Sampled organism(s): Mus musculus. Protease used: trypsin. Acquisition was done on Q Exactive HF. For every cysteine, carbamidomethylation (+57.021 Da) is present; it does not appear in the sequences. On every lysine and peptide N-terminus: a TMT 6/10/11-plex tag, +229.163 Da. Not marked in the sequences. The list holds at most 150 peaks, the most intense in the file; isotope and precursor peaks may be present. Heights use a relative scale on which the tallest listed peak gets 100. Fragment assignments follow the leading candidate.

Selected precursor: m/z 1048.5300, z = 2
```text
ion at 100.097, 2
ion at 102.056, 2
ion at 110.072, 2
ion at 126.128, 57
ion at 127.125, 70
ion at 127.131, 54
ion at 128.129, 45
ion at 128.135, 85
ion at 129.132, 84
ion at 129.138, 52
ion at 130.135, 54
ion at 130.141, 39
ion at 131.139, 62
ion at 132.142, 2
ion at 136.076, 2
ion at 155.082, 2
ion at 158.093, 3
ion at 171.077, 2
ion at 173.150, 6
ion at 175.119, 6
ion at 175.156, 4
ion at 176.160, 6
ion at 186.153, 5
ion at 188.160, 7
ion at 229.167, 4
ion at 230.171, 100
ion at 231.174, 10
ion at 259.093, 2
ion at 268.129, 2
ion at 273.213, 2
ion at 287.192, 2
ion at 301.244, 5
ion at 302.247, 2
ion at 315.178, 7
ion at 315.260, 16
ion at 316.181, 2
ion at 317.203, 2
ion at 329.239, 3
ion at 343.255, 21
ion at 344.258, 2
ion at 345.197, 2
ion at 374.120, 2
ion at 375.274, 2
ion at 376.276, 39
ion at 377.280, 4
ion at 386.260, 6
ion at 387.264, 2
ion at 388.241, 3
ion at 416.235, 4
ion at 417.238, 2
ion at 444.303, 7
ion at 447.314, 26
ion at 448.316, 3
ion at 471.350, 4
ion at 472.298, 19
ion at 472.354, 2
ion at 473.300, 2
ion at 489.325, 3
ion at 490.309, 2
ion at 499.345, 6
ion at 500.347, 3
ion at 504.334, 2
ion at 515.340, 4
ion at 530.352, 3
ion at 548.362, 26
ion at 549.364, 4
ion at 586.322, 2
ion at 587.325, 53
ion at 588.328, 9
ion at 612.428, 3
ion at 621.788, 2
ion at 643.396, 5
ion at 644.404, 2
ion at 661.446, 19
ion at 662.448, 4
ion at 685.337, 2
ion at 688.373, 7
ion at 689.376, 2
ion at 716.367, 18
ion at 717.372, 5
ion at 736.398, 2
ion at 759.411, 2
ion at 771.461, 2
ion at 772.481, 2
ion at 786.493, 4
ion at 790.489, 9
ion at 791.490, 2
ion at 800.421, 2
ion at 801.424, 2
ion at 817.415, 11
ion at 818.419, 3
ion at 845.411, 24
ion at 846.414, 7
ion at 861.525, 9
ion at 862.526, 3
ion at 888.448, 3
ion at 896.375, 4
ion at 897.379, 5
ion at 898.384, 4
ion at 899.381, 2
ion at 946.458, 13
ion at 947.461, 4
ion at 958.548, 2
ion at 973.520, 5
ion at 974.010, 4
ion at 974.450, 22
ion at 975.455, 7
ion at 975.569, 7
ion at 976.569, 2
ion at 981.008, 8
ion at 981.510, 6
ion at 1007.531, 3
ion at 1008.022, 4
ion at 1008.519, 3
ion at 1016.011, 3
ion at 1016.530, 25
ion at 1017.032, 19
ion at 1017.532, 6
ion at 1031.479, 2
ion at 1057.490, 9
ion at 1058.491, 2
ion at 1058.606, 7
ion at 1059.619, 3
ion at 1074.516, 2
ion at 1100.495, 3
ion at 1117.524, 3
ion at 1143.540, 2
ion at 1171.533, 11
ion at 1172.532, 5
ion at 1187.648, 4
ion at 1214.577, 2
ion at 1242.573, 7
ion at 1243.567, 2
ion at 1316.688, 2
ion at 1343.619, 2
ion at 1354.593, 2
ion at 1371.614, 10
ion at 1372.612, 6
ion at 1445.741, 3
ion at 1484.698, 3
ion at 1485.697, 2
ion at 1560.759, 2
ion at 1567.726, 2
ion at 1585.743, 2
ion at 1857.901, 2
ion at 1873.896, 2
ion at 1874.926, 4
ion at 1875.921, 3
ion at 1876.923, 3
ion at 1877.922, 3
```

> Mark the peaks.
376.28 = y1 +K, 447.31 = y2 +A, 548.36 = y3 +T, 661.45 = y4 +L, 790.49 = y5 +E, 861.53 = y6 +A, 975.57 = y7 +N, 343.26 = b1 +L, 472.30 = b2 +E, 587.33 = b3 +D, 716.37 = b4 +E, 845.41 = b5 +E, 974.45 = b6 +E, 530.35 = y3-H2O, 772.48 = y5-H2O, 958.55 = y7-NH3, 1058.61 = y8-CH4SO, 1187.65 = y9-CH4SO, 1316.69 = y10-CH4SO, 1445.74 = y11-CH4SO, 1560.76 = y12-CH4SO, 1057.49 = b7-CH4SO, 1171.53 = b8-CH4SO, 1242.57 = b9-CH4SO, 1371.61 = b10-CH4SO, 1484.70 = b11-CH4SO, 1585.74 = b12-CH4SO, 315.26 = a1, 444.30 = a2, 688.37 = a4, 817.42 = a5, 946.46 = a6, 1016.53 = prec-CH4SO(2+), 259.09 = internal EE, 374.12 = internal EDE, 102.06 = immonium E, 230.17 = intact tag, 126.13 = tag reporter, 127.13 = tag reporter, 127.13 = tag reporter, 128.13 = tag reporter, 128.14 = tag reporter, 129.13 = tag reporter, 129.14 = tag reporter, 130.14 = tag reporter, 130.14 = tag reporter, 131.14 = tag reporter, 132.14 = tag reporter 13C, 231.17 = intact tag 13C, 344.26 = b1 13C, 377.28 = y1 13C, 448.32 = y2 13C, 473.30 = b2 13C, 549.36 = y3 13C, 588.33 = b3 13C, 662.45 = y4 13C, 689.38 = a4 13C, 717.37 = b4 13C, 791.49 = y5 13C, 818.42 = a5 13C, 846.41 = b5 13C, 862.53 = y6 13C, 947.46 = a6 13C, 975.46 = b6 13C, 976.57 = y7 13C, 1017.03 = prec-CH4SO(2+) 13C, 1017.53 = prec-CH4SO(2+) 13C2, 1058.49 = b7-CH4SO 13C, 1172.53 = b8-CH4SO 13C, 1243.57 = b9-CH4SO 13C, 1372.61 = b10-CH4SO 13C, 1485.70 = b11-CH4SO 13C

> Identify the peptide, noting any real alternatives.
1. LEDEEEM(ox)NAELTAK (confidence 0.99)

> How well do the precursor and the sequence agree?
The calculated m/z comes out at 1048.5271, for an error of +2.8 ppm.

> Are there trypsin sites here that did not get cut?
No missed sites.